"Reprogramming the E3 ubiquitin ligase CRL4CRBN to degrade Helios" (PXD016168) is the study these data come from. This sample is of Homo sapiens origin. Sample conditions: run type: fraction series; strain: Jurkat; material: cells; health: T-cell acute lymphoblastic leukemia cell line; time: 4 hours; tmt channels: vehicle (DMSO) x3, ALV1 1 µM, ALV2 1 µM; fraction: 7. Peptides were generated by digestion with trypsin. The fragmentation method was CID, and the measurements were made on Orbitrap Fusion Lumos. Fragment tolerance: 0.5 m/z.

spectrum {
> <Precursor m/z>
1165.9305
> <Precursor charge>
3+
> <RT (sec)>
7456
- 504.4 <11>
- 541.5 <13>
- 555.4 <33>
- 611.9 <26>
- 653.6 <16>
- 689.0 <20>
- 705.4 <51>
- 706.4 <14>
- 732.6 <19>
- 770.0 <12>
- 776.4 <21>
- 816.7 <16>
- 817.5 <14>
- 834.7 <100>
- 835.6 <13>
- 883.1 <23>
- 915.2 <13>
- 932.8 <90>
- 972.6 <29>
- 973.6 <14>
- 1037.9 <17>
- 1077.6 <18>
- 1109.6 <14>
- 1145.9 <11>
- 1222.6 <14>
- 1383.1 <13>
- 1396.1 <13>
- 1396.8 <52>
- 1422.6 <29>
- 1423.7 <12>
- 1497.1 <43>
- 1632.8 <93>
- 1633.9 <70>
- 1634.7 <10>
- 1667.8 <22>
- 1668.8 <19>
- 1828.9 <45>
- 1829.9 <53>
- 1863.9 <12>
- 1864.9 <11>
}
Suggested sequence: (+229.16)-SSVSDAPVHITASGEPVPISEESEELDQK(+229.16)
Match confidence: 0.99
Elemental formula: C144[13C]8H245N35[15N]2O56; Calculated monoisotopic mass: 3494.7670 Da; Backbone bonds with an ion: 13 of 28; Protein match: Chromodomain-helicase-DNA-binding protein 1 (CHD1, O14646); Protein positions: 1384-1412; Species: Homo sapiens; Precursor neutral mass: 3494.770 Da
Identified fragments:
504.4 → y2+
1077.6 → y7+
1422.6 → y10+
1632.8 → y12+
1828.9 → y14+
915.2 → y14++
1396.1 → y24++
705.4 → b5+
776.4 → b6+
1109.6 → b9+
555.4 → b9++
1222.6 → b10+
611.9 → b10++
770.0 → b14++
1667.8 → b15+
834.7 → b15++
883.1 → b16++
1863.9 → b17+
932.8 → b17++
1037.9 → b19++
1145.9 → b21++
1383.1 → b25++
689.0 → b12-H2O++
732.6 → y4+ or b13-H2O++
1497.1 → y26++ or b27++
706.4 → b5+ iso1
1423.7 → y10+ iso1
1633.9 → y12+ iso1
1668.8 → b15+ iso1
1829.9 → y14+ iso1
1864.9 → b17+ iso1